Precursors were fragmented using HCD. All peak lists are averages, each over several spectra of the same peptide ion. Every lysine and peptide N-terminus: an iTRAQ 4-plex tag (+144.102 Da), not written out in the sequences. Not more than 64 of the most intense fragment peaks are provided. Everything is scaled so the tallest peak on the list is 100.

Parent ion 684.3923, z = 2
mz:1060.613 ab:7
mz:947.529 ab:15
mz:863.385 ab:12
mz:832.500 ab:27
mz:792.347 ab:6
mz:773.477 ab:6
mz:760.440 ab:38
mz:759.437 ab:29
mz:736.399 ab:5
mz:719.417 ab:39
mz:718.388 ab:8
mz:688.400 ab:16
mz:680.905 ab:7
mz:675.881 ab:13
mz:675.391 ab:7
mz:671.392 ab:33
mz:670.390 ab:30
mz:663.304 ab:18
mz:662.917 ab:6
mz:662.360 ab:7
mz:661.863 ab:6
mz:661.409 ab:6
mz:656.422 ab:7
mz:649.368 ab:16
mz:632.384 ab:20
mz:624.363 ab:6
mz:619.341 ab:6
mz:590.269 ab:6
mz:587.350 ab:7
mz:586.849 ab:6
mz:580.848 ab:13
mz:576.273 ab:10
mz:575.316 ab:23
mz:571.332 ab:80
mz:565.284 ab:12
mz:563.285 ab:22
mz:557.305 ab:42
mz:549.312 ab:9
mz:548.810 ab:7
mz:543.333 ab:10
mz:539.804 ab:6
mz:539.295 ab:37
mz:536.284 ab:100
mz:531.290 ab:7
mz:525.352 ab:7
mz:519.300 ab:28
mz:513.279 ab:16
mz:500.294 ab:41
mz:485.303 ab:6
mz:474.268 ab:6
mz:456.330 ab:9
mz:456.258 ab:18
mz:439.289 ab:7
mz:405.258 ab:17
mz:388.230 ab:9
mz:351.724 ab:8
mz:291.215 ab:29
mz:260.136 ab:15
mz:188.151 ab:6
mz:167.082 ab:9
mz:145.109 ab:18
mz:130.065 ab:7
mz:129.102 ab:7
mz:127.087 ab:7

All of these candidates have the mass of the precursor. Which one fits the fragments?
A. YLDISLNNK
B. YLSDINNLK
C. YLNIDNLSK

YLDISLNNK, choice A. In terms of matched b and y ions, the counts are 12 for A, 6 for B and 4 for C.

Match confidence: 0.99
Fragment annotation: 145.109 whole tag; 291.215 y(1); 388.230 y(2)-NH3; 405.258 y(2); 474.268 y(7)++; 519.300 y(3); 536.284 b(3); 632.384 y(4); 649.368 b(4); 675.391 prec-H2O++; 675.881 prec-NH3++; 718.388 b(5)-H2O; 719.417 y(5); 736.399 b(5); 832.500 y(6); 947.529 y(7); 1060.613 y(8)